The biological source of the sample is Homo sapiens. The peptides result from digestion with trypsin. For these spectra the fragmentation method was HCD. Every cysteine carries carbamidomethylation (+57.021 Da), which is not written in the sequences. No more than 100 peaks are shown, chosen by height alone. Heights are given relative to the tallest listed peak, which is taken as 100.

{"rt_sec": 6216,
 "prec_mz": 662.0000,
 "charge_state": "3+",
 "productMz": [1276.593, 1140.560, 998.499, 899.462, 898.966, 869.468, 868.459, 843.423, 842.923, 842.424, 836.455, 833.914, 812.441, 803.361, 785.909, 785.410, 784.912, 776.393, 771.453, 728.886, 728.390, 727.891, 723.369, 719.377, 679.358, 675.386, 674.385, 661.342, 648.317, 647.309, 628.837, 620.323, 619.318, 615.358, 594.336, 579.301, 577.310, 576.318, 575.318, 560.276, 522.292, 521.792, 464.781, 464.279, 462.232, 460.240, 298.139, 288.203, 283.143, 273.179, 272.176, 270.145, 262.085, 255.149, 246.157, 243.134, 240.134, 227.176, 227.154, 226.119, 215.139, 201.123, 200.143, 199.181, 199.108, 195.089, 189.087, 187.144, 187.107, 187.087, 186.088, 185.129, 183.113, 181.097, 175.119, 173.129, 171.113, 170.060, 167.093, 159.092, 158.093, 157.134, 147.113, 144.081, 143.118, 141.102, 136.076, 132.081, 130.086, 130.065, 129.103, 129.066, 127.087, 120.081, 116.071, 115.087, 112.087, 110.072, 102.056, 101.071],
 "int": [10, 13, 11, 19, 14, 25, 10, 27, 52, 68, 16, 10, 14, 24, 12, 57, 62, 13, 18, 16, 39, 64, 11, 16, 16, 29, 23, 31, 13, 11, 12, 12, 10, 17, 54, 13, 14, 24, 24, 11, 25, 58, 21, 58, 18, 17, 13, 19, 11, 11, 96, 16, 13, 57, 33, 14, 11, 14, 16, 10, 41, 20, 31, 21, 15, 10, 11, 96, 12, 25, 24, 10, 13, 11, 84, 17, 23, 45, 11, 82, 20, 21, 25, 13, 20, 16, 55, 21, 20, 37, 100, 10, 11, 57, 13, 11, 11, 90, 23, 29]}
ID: WIDNPTVDDRGVGQAAIR at M+1, 90%
Precursor neutral mass: 1982.978 Da (M+1 peak)
Peaks accounted for: 175.119 [y1] | 288.203 [y2] | 615.358 [y6] | 771.453 [y8] | 464.279 [y9++] | 521.792 [y10++] | 579.301 [y11++] | 628.837 [y12++] | 679.358 [y13++] | 727.891 [y14++] | 784.912 [y15++] | 842.424 [y16++] | 898.966 [y17++] | 158.093 [y1-NH3] | 620.323 [y12-NH3++] | 719.377 [y14-NH3++] | 776.393 [y15-NH3++] | 833.914 [y16-NH3++] | 272.176 [a2] | 101.071 [imm(Q)] | 112.087 [imm(R-NH3)] | 159.092 [imm(W)] | 273.179 [a2 13C] | 464.781 [y9++ 13C] | 522.292 [y10++ 13C] | 728.390 [y14++ 13C] | 728.886 [y14++ 13C2] | 785.410 [y15++ 13C] | 785.909 [y15++ 13C2] | 842.923 [y16++ 13C] | 843.423 [y16++ 13C2] | 899.462 [y17++ 13C]